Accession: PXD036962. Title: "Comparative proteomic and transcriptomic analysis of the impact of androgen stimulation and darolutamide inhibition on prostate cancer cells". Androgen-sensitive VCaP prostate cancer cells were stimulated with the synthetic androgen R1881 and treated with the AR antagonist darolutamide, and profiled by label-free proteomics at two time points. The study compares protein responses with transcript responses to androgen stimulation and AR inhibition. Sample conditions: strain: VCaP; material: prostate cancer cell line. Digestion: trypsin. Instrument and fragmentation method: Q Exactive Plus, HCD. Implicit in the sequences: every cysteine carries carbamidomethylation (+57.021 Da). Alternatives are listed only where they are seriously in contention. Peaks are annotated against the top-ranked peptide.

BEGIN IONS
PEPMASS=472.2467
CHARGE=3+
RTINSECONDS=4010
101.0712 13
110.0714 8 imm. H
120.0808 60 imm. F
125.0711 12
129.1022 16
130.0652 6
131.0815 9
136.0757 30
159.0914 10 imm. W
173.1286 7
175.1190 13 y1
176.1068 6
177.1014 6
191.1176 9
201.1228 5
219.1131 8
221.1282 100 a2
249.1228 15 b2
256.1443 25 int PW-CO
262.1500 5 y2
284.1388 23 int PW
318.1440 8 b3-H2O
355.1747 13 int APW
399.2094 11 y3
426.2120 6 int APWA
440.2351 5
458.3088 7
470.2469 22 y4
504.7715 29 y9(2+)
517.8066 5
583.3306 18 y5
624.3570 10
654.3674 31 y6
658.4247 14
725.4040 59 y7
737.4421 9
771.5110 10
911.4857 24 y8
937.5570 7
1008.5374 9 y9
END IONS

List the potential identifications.
TFSAPWAALAHSR
Estimated probability: 99%
Close rivals: none in contention

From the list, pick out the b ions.
b2.

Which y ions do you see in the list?
y1, y2, y3, y4, y5, y6, y7, y8 and y9.

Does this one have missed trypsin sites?
The peptide contains none.